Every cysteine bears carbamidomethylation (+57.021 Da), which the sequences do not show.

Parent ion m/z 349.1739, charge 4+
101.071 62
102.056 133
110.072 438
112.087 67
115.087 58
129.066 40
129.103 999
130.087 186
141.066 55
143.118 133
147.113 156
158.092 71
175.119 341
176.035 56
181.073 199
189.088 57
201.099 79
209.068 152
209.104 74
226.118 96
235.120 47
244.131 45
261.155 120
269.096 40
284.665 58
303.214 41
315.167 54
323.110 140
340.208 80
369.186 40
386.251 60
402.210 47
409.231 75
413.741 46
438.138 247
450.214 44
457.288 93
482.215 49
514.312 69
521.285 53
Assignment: VKADQDSEAM(+15.99)KR [90%]
Calculated mass: 1392.6667 Da; Precursor mass error: -0.2 ppm; Protein's organism: Homo sapiens
Interpreted peaks:
175.119,y1
303.214,y2
521.285,y4
369.186,y6(2+)
158.092,y1-NH3
386.251,y3-CH4SO
457.288,y4-CH4SO
482.215,y8-NH3(2+)
101.071,imm. Q
102.056,imm. E
112.087,imm. R-NH3

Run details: The biological material was derived from Homo sapiens. Sample details: material: prostate tissue; clinical group: benign prostatic hyperplasia. Proteolytic enzyme: trypsin. Fragmentation was carried out by HCD, with Q Exactive as the instrument.